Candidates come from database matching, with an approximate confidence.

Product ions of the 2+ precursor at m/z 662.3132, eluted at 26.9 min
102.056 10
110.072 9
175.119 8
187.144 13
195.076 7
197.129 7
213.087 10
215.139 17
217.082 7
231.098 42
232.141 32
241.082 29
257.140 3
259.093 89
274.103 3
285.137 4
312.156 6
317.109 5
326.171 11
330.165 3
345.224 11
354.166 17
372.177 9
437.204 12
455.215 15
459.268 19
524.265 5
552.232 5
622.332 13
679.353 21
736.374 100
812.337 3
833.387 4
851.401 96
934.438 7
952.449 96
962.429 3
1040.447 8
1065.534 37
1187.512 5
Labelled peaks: a1 (102.056), y1 (175.119), internal-LT-CO (187.144), internal-LT-H2O (197.129), internal-LT (215.139), internal-TD (217.082), a2 (231.098), y2 (232.141), b2-H2O (241.082), b2 (259.093), internal-TDG (274.103), internal-LTD-H2O (312.156), internal-LTD (330.165), y3 (345.224), b3-H2O (354.166), b3 (372.177), b4-H2O (455.215), y4 (459.268), y10-H2O²⁺ (524.265), y5 (622.332), y6 (679.353), y7 (736.374), y8-H2O (833.387), y8 (851.401), y9-H2O (934.438), y9 (952.449), y10 (1065.534)
Hits:
1. EELTDGGYNIGR, 99%
Modified residues: none; Chemical formula: C55H86N16O22; Calculated mass: 1322.6103 Da; Error: +1.2 ppm; Bonds covered: 10 of 11; Protein: Phosphopentomutase (deoB, Q7N931); Protein positions: 199-210; Observed mass: 1322.612 Da

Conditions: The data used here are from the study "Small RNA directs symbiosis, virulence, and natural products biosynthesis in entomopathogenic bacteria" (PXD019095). The material is from Photorhabdus laumondii. The protease used was trypsin. Instrument: Q Exactive.